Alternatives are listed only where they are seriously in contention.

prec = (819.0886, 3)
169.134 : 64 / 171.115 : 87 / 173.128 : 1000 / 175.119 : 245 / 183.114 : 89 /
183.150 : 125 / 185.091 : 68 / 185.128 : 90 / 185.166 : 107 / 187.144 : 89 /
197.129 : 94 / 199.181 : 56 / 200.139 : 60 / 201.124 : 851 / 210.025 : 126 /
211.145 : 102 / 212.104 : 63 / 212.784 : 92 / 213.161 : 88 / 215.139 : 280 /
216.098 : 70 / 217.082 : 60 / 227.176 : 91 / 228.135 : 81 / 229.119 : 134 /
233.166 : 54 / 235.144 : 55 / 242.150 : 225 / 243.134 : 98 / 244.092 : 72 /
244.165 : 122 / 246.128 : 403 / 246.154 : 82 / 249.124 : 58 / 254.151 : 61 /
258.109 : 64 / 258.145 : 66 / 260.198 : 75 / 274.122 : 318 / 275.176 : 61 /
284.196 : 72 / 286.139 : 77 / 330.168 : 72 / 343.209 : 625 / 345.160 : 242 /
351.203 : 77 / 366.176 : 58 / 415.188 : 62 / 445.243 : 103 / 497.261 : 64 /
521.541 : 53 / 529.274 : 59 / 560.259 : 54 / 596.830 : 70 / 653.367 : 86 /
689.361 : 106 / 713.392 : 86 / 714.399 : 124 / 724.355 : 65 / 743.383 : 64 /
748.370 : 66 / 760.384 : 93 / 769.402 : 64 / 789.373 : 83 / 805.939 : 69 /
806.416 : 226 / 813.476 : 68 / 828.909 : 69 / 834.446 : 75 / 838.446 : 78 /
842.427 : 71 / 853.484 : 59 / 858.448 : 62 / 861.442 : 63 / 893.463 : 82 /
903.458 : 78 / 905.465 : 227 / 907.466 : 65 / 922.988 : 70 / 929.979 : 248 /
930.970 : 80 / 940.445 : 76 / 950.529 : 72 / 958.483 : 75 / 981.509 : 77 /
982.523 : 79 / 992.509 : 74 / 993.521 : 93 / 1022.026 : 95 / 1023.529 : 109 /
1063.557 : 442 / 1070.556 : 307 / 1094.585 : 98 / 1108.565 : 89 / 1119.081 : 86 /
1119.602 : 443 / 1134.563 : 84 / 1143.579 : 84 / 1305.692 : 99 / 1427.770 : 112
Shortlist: {"TVEPGIYFIDHLLDEALADPAR": "almost certain, 99%"}
Calculated mass: 2454.2431 Da
Error: +0.4 ppm
Protein match: Xaa-Pro dipeptidase (PEPD, P12955)
Assigned peaks: {"a2": 173.128, "y1": 175.119, "b2-18": 183.114, "b2": 201.124, "y2": 246.154, "b3": 330.168, "y3": 343.209, "internal IDH": 366.176, "y5": 529.274, "y7": 713.392, "b7": 760.384, "y8": 842.427, "b8": 907.466, "y16^2": 929.979, "y9-17": 940.445, "y19^2": 1063.557, "y10": 1070.556, "y20-18^2": 1119.081}

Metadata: The specimen is from Homo sapiens. Sample conditions: material: lung tissue; clinical group: lung adenocarcinoma tumor; method: nanoLC-MS/MS, Q Exactive Plus, data-dependent, label-free. Fragmentation was done with HCD.